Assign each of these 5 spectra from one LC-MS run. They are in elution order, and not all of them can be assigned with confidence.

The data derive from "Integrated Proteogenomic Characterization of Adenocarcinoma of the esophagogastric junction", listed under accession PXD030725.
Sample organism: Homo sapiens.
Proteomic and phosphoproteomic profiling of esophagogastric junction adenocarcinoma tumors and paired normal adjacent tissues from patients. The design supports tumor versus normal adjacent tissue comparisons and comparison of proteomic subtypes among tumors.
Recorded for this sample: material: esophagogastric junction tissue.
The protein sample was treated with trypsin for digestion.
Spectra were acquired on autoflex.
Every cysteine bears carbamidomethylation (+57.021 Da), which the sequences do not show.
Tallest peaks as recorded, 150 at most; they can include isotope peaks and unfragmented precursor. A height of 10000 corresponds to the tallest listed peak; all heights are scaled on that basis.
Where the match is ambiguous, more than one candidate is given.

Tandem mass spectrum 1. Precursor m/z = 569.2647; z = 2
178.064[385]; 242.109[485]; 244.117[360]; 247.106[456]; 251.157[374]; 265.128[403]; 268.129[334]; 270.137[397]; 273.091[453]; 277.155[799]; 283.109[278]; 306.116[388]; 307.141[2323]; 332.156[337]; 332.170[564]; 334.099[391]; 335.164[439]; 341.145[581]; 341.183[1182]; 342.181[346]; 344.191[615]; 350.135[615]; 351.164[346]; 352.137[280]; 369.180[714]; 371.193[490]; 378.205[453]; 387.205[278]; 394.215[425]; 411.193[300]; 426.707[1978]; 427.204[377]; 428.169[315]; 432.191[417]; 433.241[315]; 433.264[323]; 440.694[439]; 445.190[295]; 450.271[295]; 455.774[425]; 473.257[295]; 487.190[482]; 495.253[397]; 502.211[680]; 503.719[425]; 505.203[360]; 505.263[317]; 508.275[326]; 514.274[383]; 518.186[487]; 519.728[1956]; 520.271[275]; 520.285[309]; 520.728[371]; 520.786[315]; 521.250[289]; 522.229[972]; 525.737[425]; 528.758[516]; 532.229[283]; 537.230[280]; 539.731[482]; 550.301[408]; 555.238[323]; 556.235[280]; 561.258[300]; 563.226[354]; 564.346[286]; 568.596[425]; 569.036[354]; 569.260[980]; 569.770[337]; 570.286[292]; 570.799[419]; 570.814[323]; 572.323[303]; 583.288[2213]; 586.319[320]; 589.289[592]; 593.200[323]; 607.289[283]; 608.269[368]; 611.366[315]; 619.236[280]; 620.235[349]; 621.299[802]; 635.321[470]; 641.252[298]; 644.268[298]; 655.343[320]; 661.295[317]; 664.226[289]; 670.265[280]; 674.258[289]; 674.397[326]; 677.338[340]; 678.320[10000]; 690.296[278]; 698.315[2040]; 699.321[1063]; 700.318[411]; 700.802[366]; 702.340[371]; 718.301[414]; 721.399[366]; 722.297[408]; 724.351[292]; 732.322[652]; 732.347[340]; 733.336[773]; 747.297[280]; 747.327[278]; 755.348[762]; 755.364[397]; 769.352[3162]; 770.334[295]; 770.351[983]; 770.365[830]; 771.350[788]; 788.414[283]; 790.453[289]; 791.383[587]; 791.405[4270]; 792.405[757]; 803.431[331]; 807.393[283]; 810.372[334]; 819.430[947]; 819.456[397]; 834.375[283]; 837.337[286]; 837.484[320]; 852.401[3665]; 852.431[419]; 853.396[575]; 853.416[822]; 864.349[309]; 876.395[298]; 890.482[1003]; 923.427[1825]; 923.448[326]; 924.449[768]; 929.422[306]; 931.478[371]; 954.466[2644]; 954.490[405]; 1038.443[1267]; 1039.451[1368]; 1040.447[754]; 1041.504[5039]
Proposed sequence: VDAT[Dehydrated]ADYICK [90%]
Modifications: dehydration on T4
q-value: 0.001
Protein match: ATP-citrate synthase (ACLY, P53396)
Observed mass: 1136.515 Da
Stretches of unproven order: A3-T4, C9-K10
Peak identities: y2 = 307.141, y4 = 583.288, y5 = 698.315, y6 = 769.352, y8 = 923.427, y9 = 1038.443, y9++ = 519.728, b4 = 369.180, b6 = 555.238, b7 = 718.301, y5-NH3++ = 341.145, y7-H2O = 834.375, b3-H2O = 268.129, b4-H2O = 351.164, b6-H2O = 537.230, a4 = 341.183, precursor++ = 569.260, internal ADY = 350.135, y5 M+1 = 699.321, y5 M+2 = 700.318, y6 M+1 = 770.351, y6 M+2 = 771.350, y9 M+1 = 1039.451, y9 M+2 = 1040.447

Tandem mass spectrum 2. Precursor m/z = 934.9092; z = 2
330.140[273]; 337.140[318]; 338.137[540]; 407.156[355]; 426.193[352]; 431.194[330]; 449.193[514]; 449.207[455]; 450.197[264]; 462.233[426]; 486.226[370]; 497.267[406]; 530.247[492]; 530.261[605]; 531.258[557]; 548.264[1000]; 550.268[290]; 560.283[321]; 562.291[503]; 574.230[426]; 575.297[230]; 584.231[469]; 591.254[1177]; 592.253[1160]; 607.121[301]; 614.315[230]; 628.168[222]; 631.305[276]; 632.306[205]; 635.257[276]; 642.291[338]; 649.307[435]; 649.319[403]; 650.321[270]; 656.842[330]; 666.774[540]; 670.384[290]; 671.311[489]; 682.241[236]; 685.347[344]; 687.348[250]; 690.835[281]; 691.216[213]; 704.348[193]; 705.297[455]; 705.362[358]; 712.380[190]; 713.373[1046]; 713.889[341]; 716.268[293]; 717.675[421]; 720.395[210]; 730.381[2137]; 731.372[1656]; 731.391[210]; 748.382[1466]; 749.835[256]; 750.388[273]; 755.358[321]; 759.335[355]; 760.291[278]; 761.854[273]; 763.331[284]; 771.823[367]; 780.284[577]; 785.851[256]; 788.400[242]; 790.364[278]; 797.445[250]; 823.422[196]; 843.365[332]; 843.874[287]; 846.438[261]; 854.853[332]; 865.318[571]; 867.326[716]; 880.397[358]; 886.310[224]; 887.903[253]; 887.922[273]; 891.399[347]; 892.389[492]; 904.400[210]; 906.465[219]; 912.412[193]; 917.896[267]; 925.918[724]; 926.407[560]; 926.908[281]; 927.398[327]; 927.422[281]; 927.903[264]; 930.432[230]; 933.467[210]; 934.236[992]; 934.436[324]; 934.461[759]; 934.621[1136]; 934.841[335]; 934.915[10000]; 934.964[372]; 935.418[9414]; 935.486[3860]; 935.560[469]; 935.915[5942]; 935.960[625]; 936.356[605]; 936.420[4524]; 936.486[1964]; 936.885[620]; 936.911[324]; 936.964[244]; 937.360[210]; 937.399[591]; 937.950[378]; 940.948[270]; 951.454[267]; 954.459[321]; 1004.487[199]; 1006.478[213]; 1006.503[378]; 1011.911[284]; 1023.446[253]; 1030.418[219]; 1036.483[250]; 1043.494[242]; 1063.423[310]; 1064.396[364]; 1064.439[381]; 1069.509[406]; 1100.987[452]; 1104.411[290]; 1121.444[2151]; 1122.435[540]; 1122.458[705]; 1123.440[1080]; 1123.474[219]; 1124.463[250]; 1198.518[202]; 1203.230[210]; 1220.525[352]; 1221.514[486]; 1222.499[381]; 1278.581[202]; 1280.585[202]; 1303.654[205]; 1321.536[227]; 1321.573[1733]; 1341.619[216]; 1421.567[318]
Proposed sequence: SPYTVTVGQACN[Deamidated]PSACR [85%]
Modifications: deamidation on N12
Protein match: Filamin-A (FLNA, P21333)
Observed mass: 1867.804 Da
Stretches of unproven order: P2-T4, Q9-A10, N12-R17
Peak identities: y6 = 705.297, y7 = 865.318, y9 = 1064.439, y10 = 1121.444, y11 = 1220.525, y12 = 1321.573, y16++ = 891.399, b4 = 449.207, b5 = 548.264, b6 = 649.319, b7 = 748.382, b10 = 1004.487, y10-NH3 = 1104.411, b3-H2O = 330.140, b4-H2O = 431.194, b5-H2O = 530.261, b6-H2O = 631.305, b7-H2O = 730.381, a7 = 720.395, precursor-H2O++ = 925.918, precursor-NH3++ = 926.407, precursor++ = 934.915, b6-H2O M+1 = 632.306, b6 M+1 = 650.321, b7-H2O M+1 = 731.391, precursor-NH3++ M+1 = 926.908, precursor++ M+1 = 935.418, precursor++ M+2 = 935.915, precursor++ M+3 = 936.420

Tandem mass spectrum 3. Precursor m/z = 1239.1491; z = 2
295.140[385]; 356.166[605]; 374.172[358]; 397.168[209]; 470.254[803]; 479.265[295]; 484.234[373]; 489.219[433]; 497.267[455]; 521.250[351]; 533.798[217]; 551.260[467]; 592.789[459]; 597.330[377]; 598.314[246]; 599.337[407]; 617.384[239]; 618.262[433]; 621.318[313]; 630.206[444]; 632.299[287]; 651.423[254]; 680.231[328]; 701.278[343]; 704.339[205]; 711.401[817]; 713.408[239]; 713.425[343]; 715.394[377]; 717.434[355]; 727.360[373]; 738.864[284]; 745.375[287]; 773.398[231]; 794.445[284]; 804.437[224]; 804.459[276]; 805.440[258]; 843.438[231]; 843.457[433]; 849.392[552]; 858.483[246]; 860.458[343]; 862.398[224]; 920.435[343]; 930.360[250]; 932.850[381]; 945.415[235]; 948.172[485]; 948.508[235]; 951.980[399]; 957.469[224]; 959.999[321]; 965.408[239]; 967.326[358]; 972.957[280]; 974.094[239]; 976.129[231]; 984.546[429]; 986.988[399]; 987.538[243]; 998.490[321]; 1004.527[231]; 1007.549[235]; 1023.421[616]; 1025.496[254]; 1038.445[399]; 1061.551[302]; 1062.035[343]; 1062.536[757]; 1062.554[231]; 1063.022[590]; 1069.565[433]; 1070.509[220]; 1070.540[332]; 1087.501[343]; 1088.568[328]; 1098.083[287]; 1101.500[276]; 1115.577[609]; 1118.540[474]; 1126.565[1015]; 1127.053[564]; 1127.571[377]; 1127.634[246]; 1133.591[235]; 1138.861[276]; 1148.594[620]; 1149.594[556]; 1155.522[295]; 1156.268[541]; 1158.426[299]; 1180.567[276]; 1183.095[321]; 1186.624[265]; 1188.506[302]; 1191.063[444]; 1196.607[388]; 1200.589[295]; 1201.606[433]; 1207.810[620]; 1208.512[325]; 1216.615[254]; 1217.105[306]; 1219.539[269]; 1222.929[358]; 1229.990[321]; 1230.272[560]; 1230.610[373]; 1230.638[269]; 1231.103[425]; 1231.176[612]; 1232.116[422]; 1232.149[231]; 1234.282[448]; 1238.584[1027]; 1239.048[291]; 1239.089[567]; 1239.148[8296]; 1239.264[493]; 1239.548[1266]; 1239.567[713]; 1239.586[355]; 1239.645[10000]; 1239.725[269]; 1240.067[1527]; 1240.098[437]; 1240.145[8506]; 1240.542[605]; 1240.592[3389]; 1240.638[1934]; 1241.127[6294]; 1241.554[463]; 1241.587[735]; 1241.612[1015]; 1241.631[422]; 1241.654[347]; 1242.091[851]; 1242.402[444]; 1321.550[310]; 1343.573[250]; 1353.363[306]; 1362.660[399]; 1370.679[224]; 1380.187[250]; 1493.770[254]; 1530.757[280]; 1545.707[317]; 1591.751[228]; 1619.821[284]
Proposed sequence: IIQN[Deamidated]GAIFQETLSGAESTSLVAAR [70%]
Observed mass: 2476.284 Da
Peak identities: y7 = 717.434, y8 = 804.459, y10 = 1004.527, y11 = 1061.551, y12 = 1148.594, y16 = 1619.821, y21++ = 1062.035, b4 = 470.254, b6 = 598.314, b7 = 711.401, b8 = 858.483, b10 = 1115.577, b11 = 1216.615, precursor-NH3++ = 1230.638, precursor++ = 1239.148, y21++ M+1 = 1062.536, y11 M+1 = 1062.554, y12 M+1 = 1149.594

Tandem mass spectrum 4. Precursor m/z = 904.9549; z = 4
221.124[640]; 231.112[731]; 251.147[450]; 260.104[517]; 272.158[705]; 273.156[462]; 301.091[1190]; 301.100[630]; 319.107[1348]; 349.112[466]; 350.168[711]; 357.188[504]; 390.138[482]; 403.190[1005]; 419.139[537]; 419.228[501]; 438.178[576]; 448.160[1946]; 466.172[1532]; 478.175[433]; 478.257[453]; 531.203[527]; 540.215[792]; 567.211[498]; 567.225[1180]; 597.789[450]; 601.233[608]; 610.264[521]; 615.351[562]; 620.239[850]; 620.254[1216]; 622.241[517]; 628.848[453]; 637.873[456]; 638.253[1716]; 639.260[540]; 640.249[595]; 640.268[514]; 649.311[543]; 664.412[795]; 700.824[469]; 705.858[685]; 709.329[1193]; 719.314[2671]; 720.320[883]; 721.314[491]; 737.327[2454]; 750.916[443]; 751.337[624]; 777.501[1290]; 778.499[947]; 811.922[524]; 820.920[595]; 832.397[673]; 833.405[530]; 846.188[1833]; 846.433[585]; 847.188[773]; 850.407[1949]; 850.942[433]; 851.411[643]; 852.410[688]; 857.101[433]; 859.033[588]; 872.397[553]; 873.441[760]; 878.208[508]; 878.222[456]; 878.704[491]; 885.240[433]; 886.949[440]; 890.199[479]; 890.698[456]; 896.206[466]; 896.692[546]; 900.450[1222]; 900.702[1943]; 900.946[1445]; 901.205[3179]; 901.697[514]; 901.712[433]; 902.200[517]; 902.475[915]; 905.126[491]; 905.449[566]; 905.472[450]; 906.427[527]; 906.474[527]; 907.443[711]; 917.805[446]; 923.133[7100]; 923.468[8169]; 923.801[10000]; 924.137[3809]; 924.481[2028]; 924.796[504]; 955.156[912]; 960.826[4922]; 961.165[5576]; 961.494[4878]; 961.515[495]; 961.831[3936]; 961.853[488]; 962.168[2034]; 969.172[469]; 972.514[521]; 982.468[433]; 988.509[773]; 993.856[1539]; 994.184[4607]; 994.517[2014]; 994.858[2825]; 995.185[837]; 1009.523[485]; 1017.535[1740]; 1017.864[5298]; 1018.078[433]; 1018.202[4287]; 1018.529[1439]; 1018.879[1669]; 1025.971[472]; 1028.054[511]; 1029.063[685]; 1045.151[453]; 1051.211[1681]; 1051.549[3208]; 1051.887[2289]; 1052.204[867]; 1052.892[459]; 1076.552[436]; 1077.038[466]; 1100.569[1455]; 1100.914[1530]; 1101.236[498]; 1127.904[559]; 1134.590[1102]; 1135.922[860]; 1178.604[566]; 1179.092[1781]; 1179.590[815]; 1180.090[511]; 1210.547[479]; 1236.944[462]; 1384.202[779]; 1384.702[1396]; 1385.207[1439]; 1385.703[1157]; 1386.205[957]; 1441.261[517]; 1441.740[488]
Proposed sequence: GCTFTAVIPTNVFGPHDNFNIEDGHVLPGLIHK [90%]
Modifications: only the fixed ones
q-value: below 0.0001
Protein match: GDP-L-fucose synthase (GFUS, Q13630)
Observed mass: 3615.790 Da
Specificity: one end was not made by the enzyme
Stretches of unproven order: C2-T3, P9-T10, N11-V12, F13-G14, P15-V26, P28-K33
Peak identities: y6 = 664.412, y7 = 777.501, y19++ = 1076.552, y21++ = 1178.604, y23+++ = 857.101, y25++ = 1384.202, y25+++ = 923.133, y26+++ = 960.826, y27+++ = 993.856, y28+++ = 1017.535, y29+++ = 1051.211, y32++++ = 890.698, b3 = 319.107, b4 = 466.172, b5 = 567.225, b6 = 638.253, b7 = 737.327, b8 = 850.407, b3-H2O = 301.100, b4-H2O = 448.160, b6-H2O = 620.254, b7-H2O = 719.314, b8-H2O = 832.397, a4 = 438.178, a6 = 610.264, a7 = 709.329, precursor-H2O++++ = 900.450, precursor-NH3++++ = 900.702, internal IH = 251.147, internal TAV = 272.158, internal TFT = 350.168, internal FTAV = 419.228, b6 M+1 = 639.260, b7-H2O M+1 = 720.320, y7 M+1 = 778.499, b8-H2O M+1 = 833.405, b8 M+1 = 851.411, b8 M+2 = 852.410, precursor-NH3++++ M+1 = 900.946, precursor-NH3++++ M+2 = 901.205, y25+++ M+1 = 923.468, y25+++ M+2 = 923.801, y25+++ M+3 = 924.137, y26+++ M+1 = 961.165, y26+++ M+2 = 961.494, y26+++ M+3 = 961.831, y27+++ M+1 = 994.184, y27+++ M+2 = 994.517, y27+++ M+3 = 994.858, y28+++ M+1 = 1017.864, y28+++ M+2 = 1018.202, y28+++ M+3 = 1018.529, y29+++ M+1 = 1051.549, y29+++ M+2 = 1051.887, y25++ M+1 = 1384.702, y25++ M+2 = 1385.207, y25++ M+3 = 1385.703

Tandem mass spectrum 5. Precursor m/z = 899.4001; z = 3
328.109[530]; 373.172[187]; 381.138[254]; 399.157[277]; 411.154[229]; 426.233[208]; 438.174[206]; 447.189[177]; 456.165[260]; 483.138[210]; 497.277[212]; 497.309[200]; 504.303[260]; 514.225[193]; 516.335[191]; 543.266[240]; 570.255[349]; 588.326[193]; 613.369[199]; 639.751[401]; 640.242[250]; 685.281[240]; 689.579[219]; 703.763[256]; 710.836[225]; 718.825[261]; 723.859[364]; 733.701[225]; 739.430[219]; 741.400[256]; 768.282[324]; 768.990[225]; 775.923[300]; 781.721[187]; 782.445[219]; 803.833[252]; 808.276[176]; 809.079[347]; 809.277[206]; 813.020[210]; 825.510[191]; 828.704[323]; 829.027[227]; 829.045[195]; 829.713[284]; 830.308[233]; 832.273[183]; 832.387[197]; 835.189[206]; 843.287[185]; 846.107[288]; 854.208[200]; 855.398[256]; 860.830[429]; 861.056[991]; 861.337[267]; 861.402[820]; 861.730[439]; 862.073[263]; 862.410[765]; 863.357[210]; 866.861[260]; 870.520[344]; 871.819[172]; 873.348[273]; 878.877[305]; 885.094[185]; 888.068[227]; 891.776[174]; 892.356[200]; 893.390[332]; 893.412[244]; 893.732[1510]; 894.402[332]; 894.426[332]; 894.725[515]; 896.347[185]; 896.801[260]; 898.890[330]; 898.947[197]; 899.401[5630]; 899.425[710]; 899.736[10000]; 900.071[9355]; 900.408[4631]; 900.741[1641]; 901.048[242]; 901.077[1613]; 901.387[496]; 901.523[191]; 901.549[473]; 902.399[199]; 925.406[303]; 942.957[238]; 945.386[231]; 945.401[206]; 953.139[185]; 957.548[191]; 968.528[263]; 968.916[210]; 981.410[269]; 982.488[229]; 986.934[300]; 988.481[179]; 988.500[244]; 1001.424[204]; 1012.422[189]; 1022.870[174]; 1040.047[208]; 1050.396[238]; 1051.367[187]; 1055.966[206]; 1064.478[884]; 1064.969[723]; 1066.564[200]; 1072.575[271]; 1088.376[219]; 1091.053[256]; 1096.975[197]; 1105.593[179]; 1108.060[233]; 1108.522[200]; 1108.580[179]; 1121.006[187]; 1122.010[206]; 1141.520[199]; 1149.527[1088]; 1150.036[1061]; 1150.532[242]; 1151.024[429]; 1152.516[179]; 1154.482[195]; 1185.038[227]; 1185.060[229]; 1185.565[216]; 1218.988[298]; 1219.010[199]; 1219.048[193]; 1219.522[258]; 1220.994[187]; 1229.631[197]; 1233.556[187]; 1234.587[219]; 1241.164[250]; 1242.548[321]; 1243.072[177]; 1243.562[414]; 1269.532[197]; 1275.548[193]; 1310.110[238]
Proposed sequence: unassigned
Observed mass: 2695.178 Da